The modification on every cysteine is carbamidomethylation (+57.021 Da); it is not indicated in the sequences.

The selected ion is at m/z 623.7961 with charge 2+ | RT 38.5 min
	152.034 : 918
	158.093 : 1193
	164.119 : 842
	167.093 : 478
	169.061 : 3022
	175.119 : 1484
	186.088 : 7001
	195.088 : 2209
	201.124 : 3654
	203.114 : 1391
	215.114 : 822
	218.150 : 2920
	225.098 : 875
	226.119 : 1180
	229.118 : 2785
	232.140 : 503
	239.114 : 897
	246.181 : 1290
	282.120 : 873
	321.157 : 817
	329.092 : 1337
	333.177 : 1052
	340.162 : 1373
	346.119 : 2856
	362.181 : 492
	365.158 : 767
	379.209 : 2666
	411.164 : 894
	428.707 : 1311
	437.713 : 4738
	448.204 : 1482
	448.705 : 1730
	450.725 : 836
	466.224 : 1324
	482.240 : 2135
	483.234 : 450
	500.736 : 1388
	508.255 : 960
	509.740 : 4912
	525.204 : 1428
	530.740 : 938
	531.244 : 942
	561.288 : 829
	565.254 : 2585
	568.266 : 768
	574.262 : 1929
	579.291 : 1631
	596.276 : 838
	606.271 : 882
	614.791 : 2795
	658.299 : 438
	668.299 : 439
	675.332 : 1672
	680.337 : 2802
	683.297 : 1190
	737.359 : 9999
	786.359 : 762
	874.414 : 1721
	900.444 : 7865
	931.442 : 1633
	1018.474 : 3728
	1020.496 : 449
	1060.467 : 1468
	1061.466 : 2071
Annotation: y1 +R = 175.119; y2 +G = 232.140; y3 +F = 379.209; y4 +E = 508.255; y5 +A = 579.291; y6 +T = 680.337; y7 +G = 737.359; y8 +H = 874.414; y8^2 = 437.713; y9 +G = 931.442; y9^2 = 466.224; y10 +S = 1018.474; y10^2 = 509.740; y11^2 +E = 574.262; b2 +VE = 229.118; b7 = 668.299; y1-NH3 = 158.093; y2-NH3 = 215.114; y3-NH3 = 362.181; y8-H2O^2 = 428.707; y10-H2O^2 = 500.736; y11-H2O^2 = 565.254; a2 = 201.124; parent-H2O^2 = 614.791; int(GH-CO) = 167.093; int(GH) = 195.088; int(SGH) = 282.120; int(ESGH) = 411.164
Putative peptide: VESGHGTAEFGR
Confidence: 99%
Elemental formula: C52H79N17O19; Calculated monoisotopic mass: 1245.5738 Da; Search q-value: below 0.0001; Protein: GMP synthase [glutamine-hydrolyzing] (guaA, Q5LRL6); Precursor neutral mass: 1245.578 Da
Apparently also in the isolation window: GQCPQNLDDAK/2 at m/z 623.28, with b2 = 186.088; y2 = 218.150; y3 = 333.177; b3 = 346.119; y4 = 448.204; y5 = 561.288; y6 = 675.332; y8 = 900.444

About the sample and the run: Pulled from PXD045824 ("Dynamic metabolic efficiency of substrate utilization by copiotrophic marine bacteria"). Species in the dataset: Alteromonas macleodii and Ruegeria pomeroyi DSS-3. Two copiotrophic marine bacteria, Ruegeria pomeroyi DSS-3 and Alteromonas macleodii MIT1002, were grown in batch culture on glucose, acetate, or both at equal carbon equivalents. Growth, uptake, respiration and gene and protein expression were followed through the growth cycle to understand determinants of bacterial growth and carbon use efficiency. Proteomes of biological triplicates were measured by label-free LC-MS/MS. Conditions of this sample: strain: DSS-3; material: cells; medium: acetate. Peptides were generated by digestion with trypsin. Run on Orbitrap Fusion.